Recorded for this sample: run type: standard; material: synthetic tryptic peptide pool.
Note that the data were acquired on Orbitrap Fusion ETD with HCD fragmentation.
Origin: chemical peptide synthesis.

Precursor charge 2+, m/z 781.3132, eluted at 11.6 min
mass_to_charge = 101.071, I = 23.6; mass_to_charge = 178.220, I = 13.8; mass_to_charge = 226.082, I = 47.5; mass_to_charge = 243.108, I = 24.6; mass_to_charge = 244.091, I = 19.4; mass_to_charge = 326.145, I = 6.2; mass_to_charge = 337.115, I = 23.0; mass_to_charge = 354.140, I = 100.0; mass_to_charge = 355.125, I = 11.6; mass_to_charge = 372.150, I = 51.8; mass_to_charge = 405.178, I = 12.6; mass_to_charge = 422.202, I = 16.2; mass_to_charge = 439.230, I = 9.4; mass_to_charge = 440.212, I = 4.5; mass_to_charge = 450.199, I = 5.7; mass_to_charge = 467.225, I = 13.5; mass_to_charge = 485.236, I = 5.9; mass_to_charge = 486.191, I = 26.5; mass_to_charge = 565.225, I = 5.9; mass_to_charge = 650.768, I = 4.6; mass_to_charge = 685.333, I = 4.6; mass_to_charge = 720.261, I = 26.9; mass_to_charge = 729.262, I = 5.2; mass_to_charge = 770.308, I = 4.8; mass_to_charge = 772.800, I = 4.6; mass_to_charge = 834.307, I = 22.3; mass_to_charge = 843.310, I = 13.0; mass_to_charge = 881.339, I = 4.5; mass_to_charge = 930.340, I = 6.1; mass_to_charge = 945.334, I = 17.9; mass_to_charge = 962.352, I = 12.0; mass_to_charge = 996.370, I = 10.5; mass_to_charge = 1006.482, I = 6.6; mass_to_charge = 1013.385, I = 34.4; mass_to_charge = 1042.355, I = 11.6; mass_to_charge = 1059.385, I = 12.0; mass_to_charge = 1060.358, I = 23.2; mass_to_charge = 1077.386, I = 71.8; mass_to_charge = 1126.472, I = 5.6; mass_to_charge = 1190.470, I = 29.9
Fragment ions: [(486.19, "y4"), (720.26, "y6 +SM(+15.99)"), (834.31, "y7 +N"), (962.35, "y8 +Q"), (1077.39, "y9 +D"), (1190.47, "y10 +I"), (244.09, "b2 +EN"), (372.15, "b3 +Q"), (485.24, "b4 +I"), (770.31, "y7-CH4SO"), (945.33, "y8-NH3"), (1013.39, "y9-CH4SO"), (1060.36, "y9-NH3"), (1126.47, "y10-CH4SO"), (650.77, "y11-H2O^2"), (226.08, "b2-H2O"), (354.14, "b3-H2O"), (355.13, "b3-NH3"), (467.23, "b4-H2O"), (772.80, "precursor-NH3^2"), (243.11, "int(NQ)"), (101.07, "imm Q")]
Candidates:
  ENQIDQNSM(+15.99)HNSE	99%
Modifications: oxidation on M9
Bonds covered: 7 of 12
Termini: one end was not made by the enzyme
Residues whose order the peaks leave open: E1-N2, S8-M9, H10-E13